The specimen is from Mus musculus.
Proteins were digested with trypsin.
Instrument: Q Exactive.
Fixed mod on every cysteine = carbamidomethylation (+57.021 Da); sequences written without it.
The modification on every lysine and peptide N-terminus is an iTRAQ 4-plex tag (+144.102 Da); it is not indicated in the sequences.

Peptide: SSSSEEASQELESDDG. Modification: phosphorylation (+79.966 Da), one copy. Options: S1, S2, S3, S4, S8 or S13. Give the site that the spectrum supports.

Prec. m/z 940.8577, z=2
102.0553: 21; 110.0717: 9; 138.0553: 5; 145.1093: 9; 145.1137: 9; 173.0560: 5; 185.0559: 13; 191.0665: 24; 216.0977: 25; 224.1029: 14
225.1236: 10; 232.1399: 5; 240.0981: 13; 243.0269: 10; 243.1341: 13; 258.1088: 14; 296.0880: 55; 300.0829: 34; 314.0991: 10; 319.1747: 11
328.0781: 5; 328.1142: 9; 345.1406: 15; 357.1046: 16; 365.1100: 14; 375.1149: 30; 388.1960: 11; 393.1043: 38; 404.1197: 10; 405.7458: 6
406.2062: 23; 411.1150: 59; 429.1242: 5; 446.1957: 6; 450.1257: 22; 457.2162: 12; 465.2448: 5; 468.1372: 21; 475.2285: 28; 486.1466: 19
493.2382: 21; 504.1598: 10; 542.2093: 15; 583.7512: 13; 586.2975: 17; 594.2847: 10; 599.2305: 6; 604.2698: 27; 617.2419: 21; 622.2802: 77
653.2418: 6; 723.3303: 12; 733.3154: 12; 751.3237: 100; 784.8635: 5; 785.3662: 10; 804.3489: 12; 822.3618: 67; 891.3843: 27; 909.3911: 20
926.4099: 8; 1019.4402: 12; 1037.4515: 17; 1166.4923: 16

Ion evidence (b8 at 909.3911, b9 at 1037.4515 and b10 at 1166.4923) fits S13, not S8. The observation of b5 at 622.2802, b6 at 751.3237 and b7 at 822.3618 is consistent with S13 and inconsistent with S4. Ion evidence (b5 at 622.2802, b6 at 751.3237 and b7 at 822.3618) fits S13, not S3. S13 carries the modification: SSSSEEASQELES[+79.9663]DDG.

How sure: secure
Peak labels:
Imm-E 102.0553
cleaved tag 145.1093
y2-18 173.0560
y2 191.0665
internal SQ 216.0977
internal EL-18 225.1236
b1 232.1399
internal QE-18 240.0981
internal EL 243.1341
internal QE 258.1088
b2 319.1747
internal SQE 345.1406
y4-98 375.1149
b3-18 388.1960
b3 406.2062
a4 465.2448
b4-18 475.2285
b4 493.2382
y5-98 504.1598
a5 594.2847
b5-18 604.2698
y6-98 617.2419
b5 622.2802
a6 723.3303
b6-18 733.3154
b6 751.3237
b7-18 804.3489
b7 822.3618
b8-18 891.3843
b8 909.3911
b9-18 1019.4402
b9 1037.4515
b10 1166.4923